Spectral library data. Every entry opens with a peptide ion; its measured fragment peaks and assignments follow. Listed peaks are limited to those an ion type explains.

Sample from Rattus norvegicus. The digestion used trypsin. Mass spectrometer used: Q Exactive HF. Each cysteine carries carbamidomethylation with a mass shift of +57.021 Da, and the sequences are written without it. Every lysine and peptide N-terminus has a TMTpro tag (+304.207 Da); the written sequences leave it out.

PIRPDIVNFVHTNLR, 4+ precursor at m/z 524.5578
110.071 32 Imm-H
112.087 2 Imm-R-NH3
120.081 41 Imm-F
158.092 2 y1-NH3
175.119 7 y1
213.087 2 internal-PD
216.098 2 internal-TN
239.114 2 internal-HT
271.176 2 y2-NH3
288.203 1 y2
305.214 3 cleaved tag
385.220 2 y3-NH3
402.246 5 y3
466.240 2 internal-HTNL
503.293 30 y4
515.351 1 b2
622.342 14 y5-H2O
623.322 4 y5-NH3
640.352 66 y5
654.424 2 b3-NH3
671.452 2 b3
722.392 1 y6-NH3
739.421 10 y6
866.506 1 b5-NH3
883.531 30 b5
886.488 4 y7
996.615 21 b6
1000.532 8 y8
1067.689 4 a7
1095.684 22 b7
1099.602 2 y9
1181.732 12 a8
1192.702 2 b8-NH3
1209.726 100 b8
1328.800 30 a9
1339.775 2 b9-NH3
1356.795 32 b9
1427.869 2 a10
1455.865 7 b10
2095.206 8 prec
Match probability: 0.99